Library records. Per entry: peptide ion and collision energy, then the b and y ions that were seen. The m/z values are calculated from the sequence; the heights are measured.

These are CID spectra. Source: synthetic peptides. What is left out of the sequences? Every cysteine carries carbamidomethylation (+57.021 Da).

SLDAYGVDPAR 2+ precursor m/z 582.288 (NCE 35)
- 175.119 (1) y1
- 201.123 (8) b2
- 246.156 (1) y2
- 316.150 (16) b3
- 343.209 (24) y3
- 387.187 (22) b4
- 389.198 (1) y7²⁺
- 458.236 (68) y4
- 482.230 (5) y9²⁺
- 538.772 (1) y10²⁺
- 550.251 (44) b5
- 557.304 (18) y5
- 607.272 (9) b6
- 614.326 (100) y6
- 706.341 (39) b7
- 777.389 (50) y7
- 821.368 (16) b8
- 848.426 (11) y8
- 918.420 (1) b9
- 963.453 (33) y9
- 989.457 (3) b10

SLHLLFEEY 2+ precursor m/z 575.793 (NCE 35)
- 182.081 (30) y1
- 201.123 (1) b2
- 226.137 (1) b4²⁺
- 311.124 (15) y2
- 338.182 (5) b3
- 356.213 (1) b6²⁺
- 420.734 (4) b7²⁺
- 440.166 (10) y3
- 451.266 (8) b4
- 475.735 (1) y7²⁺
- 485.256 (47) b8²⁺
- 532.277 (1) y8²⁺
- 564.350 (34) b5
- 587.235 (14) y4
- 700.319 (3) y5
- 711.419 (37) b6
- 813.403 (5) y6
- 840.461 (63) b7
- 950.462 (2) y7
- 969.504 (100) b8

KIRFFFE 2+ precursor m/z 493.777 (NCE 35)
- 148.060 (18) y1
- 273.182 (1) b4²⁺
- 295.129 (2) y2
- 398.287 (68) b3
- 429.729 (34) y6²⁺
- 442.197 (6) y3
- 545.356 (19) b4
- 589.266 (6) y4
- 692.424 (80) b5
- 745.367 (72) y5
- 839.493 (67) b6
- 858.451 (100) y6

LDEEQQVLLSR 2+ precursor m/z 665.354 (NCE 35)
- 229.118 (8) b2
- 262.151 (54) y2
- 358.161 (7) b3
- 358.227 (7) y6²⁺
- 375.235 (78) y3
- 422.256 (1) y7²⁺
- 487.203 (15) b4
- 488.319 (100) y4
- 551.299 (17) y9²⁺
- 587.388 (40) y5
- 608.812 (4) y10²⁺
- 615.262 (16) b5
- 715.446 (41) y6
- 743.321 (18) b6
- 842.389 (50) b7
- 843.505 (45) y7
- 955.473 (56) b8
- 972.547 (22) y8
- 1068.557 (56) b9
- 1101.590 (13) y9
- 1155.589 (10) b10
- 1216.617 (4) y10

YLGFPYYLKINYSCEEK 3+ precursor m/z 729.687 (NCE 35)
- 276.155 (1) y2
- 277.155 (9) b2
- 283.118 (1) y4²⁺
- 326.634 (1) y5²⁺
- 334.176 (4) b3
- 405.198 (1) y3
- 408.166 (1) y6²⁺
- 465.187 (1) y7²⁺
- 481.245 (8) b4
- 565.229 (1) y4
- 573.305 (1) b9²⁺
- 578.297 (1) b5
- 585.777 (2) y9²⁺
- 642.319 (1) y10²⁺
- 686.869 (1) b11²⁺
- 741.361 (1) b6
- 768.400 (1) b12²⁺
- 805.382 (3) y12²⁺
- 815.324 (2) y6
- 927.443 (2) y14²⁺
- 929.367 (1) y7
- 956.453 (100) b15²⁺
- 1020.974 (1) b16²⁺
- 1042.451 (1) y8
- 1145.603 (1) b9
- 1170.546 (1) y9
- 1258.687 (1) b10

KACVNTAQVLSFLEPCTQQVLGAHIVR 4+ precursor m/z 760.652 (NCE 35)
- 218.134 (1) y6³⁺
- 230.123 (1) b4²⁺
- 262.669 (1) y4²⁺
- 274.187 (1) y2
- 287.144 (1) b5²⁺
- 298.187 (1) y5²⁺
- 326.698 (1) y6²⁺
- 331.538 (1) y9³⁺
- 360.170 (1) b3
- 373.187 (1) b7²⁺
- 374.224 (1) y10³⁺
- 383.240 (1) y7²⁺
- 387.271 (1) y3
- 407.907 (1) y11³⁺
- 432.774 (1) y8²⁺
- 437.216 (1) b8²⁺
- 459.238 (2) b4
- 461.250 (1) y12³⁺
- 486.750 (4) b9²⁺
- 493.601 (7) y13³⁺
- 496.804 (1) y9²⁺
- 524.330 (2) y4
- 536.616 (1) y14³⁺
- 543.292 (7) b10²⁺
- 573.281 (1) b5
- 574.310 (1) y15³⁺
- 586.808 (9) b11²⁺
- 595.367 (5) y5
- 611.357 (1) y11²⁺
- 623.333 (4) y16³⁺
- 652.344 (9) y17³⁺
- 652.389 (9) y6
- 660.342 (8) b12²⁺
- 674.329 (3) b6
- 690.038 (5) y18³⁺
- 691.372 (3) y12²⁺
- 716.884 (14) b13²⁺
- 723.061 (5) y19³⁺
- 739.898 (100) y13²⁺
- 745.366 (5) b7
- 765.473 (1) y7
- 765.747 (1) y20³⁺
- 781.406 (24) b14²⁺
- 789.427 (2) y21³⁺
- 804.420 (46) y14²⁺
- 823.109 (1) y22³⁺
- 829.932 (2) b15²⁺
- 860.962 (50) y15²⁺
- 861.123 (50) y23³⁺
- 864.541 (2) y8
- 873.425 (6) b8
- 885.112 (2) b24³⁺
- 909.948 (3) b16²⁺
- 922.807 (2) b25³⁺
- 934.496 (24) y16²⁺
- 947.490 (1) y25³⁺
- 955.830 (1) b26³⁺
- 960.471 (1) b17²⁺
- 971.169 (2) y26³⁺
- 972.493 (7) b9
- 992.600 (1) y9
- 1024.501 (1) b18²⁺
- 1034.554 (8) y18²⁺
- 1084.088 (2) y19²⁺
- 1085.577 (2) b10
- 1088.530 (1) b19²⁺
- 1120.659 (1) y10
- 1148.118 (1) y20²⁺
- 1172.609 (1) b11
- 1183.636 (1) y21²⁺
- 1221.706 (1) y11
- 1234.160 (1) y22²⁺
- 1319.678 (1) b12
- 1340.716 (1) y24²⁺
- 1432.762 (1) b13
- 1433.241 (1) b26²⁺
- 1478.790 (1) y13
- 1561.804 (1) b14

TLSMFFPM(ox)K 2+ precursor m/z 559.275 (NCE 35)
- 215.139 (22) b2
- 294.148 (1) y2
- 302.171 (6) b3
- 343.173 (2) y5²⁺
- 391.201 (24) y3
- 408.693 (3) y6²⁺
- 433.212 (6) b4
- 452.209 (16) y7²⁺
- 508.751 (14) y8²⁺
- 538.269 (81) y4
- 580.280 (7) b5
- 685.338 (24) y5
- 727.348 (12) b6
- 816.378 (13) y6
- 824.401 (1) b7
- 903.410 (100) y7
- 971.437 (14) b8
- 1016.494 (1) y8

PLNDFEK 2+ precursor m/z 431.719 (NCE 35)
- 147.113 (5) y1
- 211.144 (21) b2
- 276.155 (2) y2
- 325.187 (5) b3
- 383.193 (1) y6²⁺
- 423.224 (39) y3
- 440.214 (17) b4
- 538.251 (9) y4
- 587.282 (2) b5
- 652.294 (100) y5
- 716.325 (8) b6
- 765.378 (34) y6

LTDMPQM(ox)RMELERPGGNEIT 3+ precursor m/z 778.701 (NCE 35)
- 233.150 (1) y2
- 330.166 (1) b3
- 362.192 (1) y3
- 422.220 (1) y8²⁺
- 461.206 (1) b4
- 476.235 (1) y4
- 495.231 (1) b8²⁺
- 533.257 (1) y5
- 543.283 (1) y10²⁺
- 558.259 (1) b5
- 560.751 (1) b9²⁺
- 590.278 (1) y6
- 625.272 (3) b10²⁺
- 673.324 (2) y12²⁺
- 681.814 (4) b11²⁺
- 686.318 (3) b6
- 687.331 (7) y7
- 746.336 (10) b12²⁺
- 751.375 (8) y13²⁺
- 824.386 (17) b13²⁺
- 824.893 (17) y14²⁺
- 833.353 (1) b7
- 843.432 (3) y8
- 888.922 (2) y15²⁺
- 901.423 (2) b15²⁺
- 929.934 (13) b16²⁺
- 937.448 (5) y16²⁺
- 972.474 (3) y9
- 986.956 (4) b17²⁺
- 989.454 (1) b8
- 1002.969 (2) y17²⁺
- 1051.477 (100) b18²⁺
- 1060.482 (16) y18²⁺
- 1085.559 (2) y10
- 1108.019 (34) b19²⁺
- 1111.006 (1) y19²⁺
- 1120.495 (1) b9
- 1214.601 (1) y11
- 1249.537 (1) b10
- 1345.642 (1) y12
- 1362.621 (1) b11
- 1491.664 (1) b12

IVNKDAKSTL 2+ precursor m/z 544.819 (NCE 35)
- 213.160 (27) b2
- 233.150 (14) y2
- 260.160 (1) y5²⁺
- 317.674 (1) y6²⁺
- 320.182 (9) y3
- 327.203 (12) b3
- 381.721 (2) y7²⁺
- 385.232 (2) b7²⁺
- 428.748 (9) b8²⁺
- 438.743 (100) y8²⁺
- 448.277 (14) y4
- 455.298 (10) b4
- 479.272 (29) b9²⁺
- 488.277 (80) y9²⁺
- 519.314 (31) y5
- 570.325 (27) b5
- 634.341 (47) y6
- 641.362 (19) b6
- 762.436 (20) y7
- 769.457 (34) b7
- 856.489 (7) b8
- 876.479 (81) y8
- 957.536 (4) b9
- 975.547 (5) y9

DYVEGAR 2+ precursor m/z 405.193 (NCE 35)
- 175.119 (2) y1
- 246.156 (1) y2
- 266.148 (4) y5²⁺
- 279.098 (59) b2
- 303.178 (21) y3
- 347.680 (2) y6²⁺
- 378.166 (32) b3
- 432.220 (60) y4
- 507.209 (11) b4
- 531.289 (100) y5
- 564.230 (1) b5
- 635.267 (2) b6
- 694.352 (1) y6

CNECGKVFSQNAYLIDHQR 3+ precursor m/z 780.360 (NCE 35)
- 220.622 (1) y3²⁺
- 275.081 (8) b2
- 278.135 (2) y4²⁺
- 303.178 (12) y2
- 334.677 (7) y5²⁺
- 375.139 (2) b6²⁺
- 391.219 (7) y6²⁺
- 404.123 (13) b3
- 440.236 (76) y3
- 472.751 (18) y7²⁺
- 498.207 (1) b8²⁺
- 508.270 (8) y8²⁺
- 555.263 (65) y4
- 564.154 (11) b4
- 565.291 (13) y9²⁺
- 621.176 (12) b5
- 629.320 (6) y10²⁺
- 662.774 (8) b11²⁺
- 668.347 (100) y5
- 672.836 (18) y11²⁺
- 698.293 (47) b12²⁺
- 746.371 (40) y12²⁺
- 749.271 (23) b6
- 781.432 (2) y6
- 795.905 (20) y13²⁺
- 836.366 (10) b14²⁺
- 848.339 (17) b7
- 859.952 (11) y14²⁺
- 888.463 (33) y15²⁺
- 892.908 (5) b15²⁺
- 944.495 (96) y7
- 950.422 (8) b16²⁺
- 995.407 (21) b8
- 1015.532 (28) y8
- 1018.951 (18) b17²⁺
- 1033.000 (37) y17²⁺
- 1082.981 (11) b18²⁺
- 1090.021 (1) y18²⁺
- 1129.575 (20) y9
- 1210.498 (6) b10
- 1257.633 (3) y10
- 1324.541 (2) b11
- 1344.666 (4) y11
- 1395.578 (5) b12
- 1491.734 (2) y12
- 1558.641 (3) b13
- 1590.802 (1) y13
- 1671.725 (1) b14
- 1718.897 (1) y14
- 1784.809 (1) b15
- 1899.836 (1) b16
- 1935.949 (1) y16

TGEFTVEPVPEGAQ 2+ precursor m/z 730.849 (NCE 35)
- 218.114 (1) y2
- 275.135 (1) y3
- 288.119 (2) b3
- 404.178 (1) y4
- 435.187 (3) b4
- 501.230 (92) y5
- 536.235 (4) b5
- 600.299 (6) y6
- 635.304 (57) b6
- 697.352 (54) y7
- 764.346 (30) b7
- 826.394 (100) y8
- 861.399 (1) b8
- 925.463 (6) y9
- 960.467 (92) b9
- 1026.510 (9) y10
- 1057.520 (1) b10
- 1173.579 (3) y11
- 1186.563 (8) b11
- 1243.584 (2) b12
- 1302.621 (1) y12
- 1314.621 (13) b13